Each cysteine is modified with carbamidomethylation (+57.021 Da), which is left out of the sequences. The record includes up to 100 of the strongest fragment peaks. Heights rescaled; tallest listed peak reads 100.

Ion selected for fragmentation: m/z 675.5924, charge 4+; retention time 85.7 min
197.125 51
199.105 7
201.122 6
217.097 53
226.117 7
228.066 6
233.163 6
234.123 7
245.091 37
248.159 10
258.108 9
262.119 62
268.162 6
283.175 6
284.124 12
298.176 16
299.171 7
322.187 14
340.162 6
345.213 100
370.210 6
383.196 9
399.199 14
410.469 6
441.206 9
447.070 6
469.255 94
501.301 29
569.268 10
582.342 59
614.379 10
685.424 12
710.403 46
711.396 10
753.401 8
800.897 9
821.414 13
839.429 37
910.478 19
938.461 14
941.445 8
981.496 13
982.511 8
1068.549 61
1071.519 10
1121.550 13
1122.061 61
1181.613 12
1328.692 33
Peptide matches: {"FNPVTSTETEHKFLSAAEQLFFR": "firm"}
PTMs: none | Molecular formula: C124H183N31O37 | Calculated monoisotopic mass: 2698.3391 Da | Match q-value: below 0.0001 | Protein match: Uncharacterized protein (SMACR_01089, A0A8S8ZFK4) | Residues: 168-190 | Species: Sordaria macrospora
Fragment ions:
201.122: internal VT
234.123: a2
245.091: b2-NH3
258.108: internal EQ
262.119: b2
298.176: internal PVT
322.187: y2
441.206: b4-NH3
469.255: y3
582.342: y4
710.403: y5
839.429: y6
910.478: y7
981.496: y8
1068.549: y9
1121.550: y19++
1181.613: y10
1328.692: y11

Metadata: Sample organism: Sordaria macrospora. Recorded for this sample: strain: R19027 (wild type); genotype: wild type; genome: PRJNA391581; material: mycelium; time: 7 days; medium: BMM liquid medium; method: trypsin digestion, pH 8. The proteins were cleaved with trypsin.